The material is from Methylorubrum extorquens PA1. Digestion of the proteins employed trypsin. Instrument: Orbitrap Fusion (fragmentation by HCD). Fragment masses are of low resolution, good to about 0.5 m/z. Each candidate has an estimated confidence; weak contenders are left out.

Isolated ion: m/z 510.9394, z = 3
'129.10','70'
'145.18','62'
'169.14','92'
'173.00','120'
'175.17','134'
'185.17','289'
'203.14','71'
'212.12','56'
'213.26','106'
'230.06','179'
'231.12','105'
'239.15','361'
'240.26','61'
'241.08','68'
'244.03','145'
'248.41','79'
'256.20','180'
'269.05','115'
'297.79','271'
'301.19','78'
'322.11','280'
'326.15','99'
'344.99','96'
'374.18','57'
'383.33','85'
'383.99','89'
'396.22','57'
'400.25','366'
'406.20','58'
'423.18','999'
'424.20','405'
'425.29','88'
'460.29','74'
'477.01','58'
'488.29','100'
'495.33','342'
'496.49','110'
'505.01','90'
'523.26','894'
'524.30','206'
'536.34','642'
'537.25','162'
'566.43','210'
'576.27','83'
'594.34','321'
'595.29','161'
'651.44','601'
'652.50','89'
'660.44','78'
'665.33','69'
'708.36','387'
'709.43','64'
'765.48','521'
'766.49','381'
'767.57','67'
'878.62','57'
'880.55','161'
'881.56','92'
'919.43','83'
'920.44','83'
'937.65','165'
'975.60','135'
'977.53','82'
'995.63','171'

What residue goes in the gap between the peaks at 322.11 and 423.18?
The two peaks differ by 101.07; this matches threonine (T), residue mass 101.05.

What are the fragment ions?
[(175.17, "y1"), (212.12, "y3++"), (239.15, "b2-NH3"), (256.20, "b2"), (297.79, "b6++"), (322.11, "y2"), (326.15, "b7++ or y5++"), (374.18, "y7-H2O++"), (383.33, "y7++"), (383.99, "b8++"), (396.22, "a4"), (423.18, "y3"), (460.29, "y9-H2O++"), (523.26, "b5"), (524.30, "b5 isotope"), (536.34, "y4"), (537.25, "y4 isotope"), (566.43, "a6"), (594.34, "b6"), (595.29, "b6 isotope"), (651.44, "y5 or b7"), (708.36, "y6"), (709.43, "y6 isotope"), (765.48, "y7"), (880.55, "y8 or b10"), (937.65, "y9"), (977.53, "b11-H2O"), (995.63, "b11")]

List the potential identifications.
1. VRPAVAGDGGDITFR, probability 0.99